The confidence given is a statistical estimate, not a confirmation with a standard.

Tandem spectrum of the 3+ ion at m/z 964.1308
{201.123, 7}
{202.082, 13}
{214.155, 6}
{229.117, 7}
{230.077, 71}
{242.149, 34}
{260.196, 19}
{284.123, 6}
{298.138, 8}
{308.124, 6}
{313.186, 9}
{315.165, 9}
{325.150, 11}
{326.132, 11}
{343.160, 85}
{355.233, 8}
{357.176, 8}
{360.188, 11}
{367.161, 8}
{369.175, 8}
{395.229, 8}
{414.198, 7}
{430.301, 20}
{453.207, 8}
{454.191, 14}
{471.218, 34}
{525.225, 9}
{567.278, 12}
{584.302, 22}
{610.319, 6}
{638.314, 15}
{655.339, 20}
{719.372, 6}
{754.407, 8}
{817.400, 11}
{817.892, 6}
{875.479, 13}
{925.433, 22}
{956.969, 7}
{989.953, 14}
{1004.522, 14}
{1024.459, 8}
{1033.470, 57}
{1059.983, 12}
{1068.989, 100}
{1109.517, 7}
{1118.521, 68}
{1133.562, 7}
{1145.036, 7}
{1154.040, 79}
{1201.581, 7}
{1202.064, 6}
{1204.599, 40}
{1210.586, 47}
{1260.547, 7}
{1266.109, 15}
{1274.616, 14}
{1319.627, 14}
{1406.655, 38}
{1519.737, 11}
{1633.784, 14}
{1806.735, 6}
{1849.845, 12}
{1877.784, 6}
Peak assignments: 201.12 = LS internal | 202.08 = a2+ | 214.16 = LQ-CO internal | 229.12 = DL internal | 230.08 = b2+ | 242.15 = LQ internal | 260.20 = y2+ | 313.19 = QLA internal | 315.17 = a3+ | 325.15 = b3-H2O+ | 326.13 = b3-NH3+ | 343.16 = b3+ | 355.23 = LQL internal | 357.18 = DLQ internal | 360.19 = y6++ | 430.30 = y4+ | 453.21 = b4-H2O+ | 454.19 = b4-NH3+ | 471.22 = b4+ | 567.28 = y9++ | 584.30 = b5+ | 638.31 = b6-NH3+ | 655.34 = b6+ | 719.37 = y6+ | 754.41 = b7+ | 817.40 = y14++ | 875.48 = y7+ | 925.43 = y16++ | 989.95 = y17++ | 1004.52 = y8+ | 1024.46 = y18-H2O++ | 1033.47 = y18++ | 1059.98 = y19-H2O++ | 1068.99 = y19++ | 1109.52 = y20-H2O++ | 1118.52 = y20++ | 1133.56 = y9+ | 1145.04 = y21-H2O++ | 1154.04 = y21++ | 1201.58 = y22-H2O++ | 1202.06 = y22-NH3++ | 1204.60 = y10+ | 1210.59 = y22++ | 1266.11 = y23-NH3++ | 1274.62 = y23++ | 1319.63 = y11+ | 1406.66 = y12+ | 1519.74 = y13+ | 1633.78 = y14+ | 1849.85 = y16+
Peptide: NDLQLAVASESENLSDAEERC(cam)EGLIK (very high, 99%)
Elemental formula: C118H196N34O48S
Calculated mass: 2889.3662 Da
Error: +1.5 ppm
Bonds covered: 20 of 25
Neutral mass: 2889.371 Da

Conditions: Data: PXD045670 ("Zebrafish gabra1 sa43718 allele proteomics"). Sample from Danio rerio. The sample: material: whole brain homogenate. enzyme=trypsin. For these measurements the instrument was Q Exactive.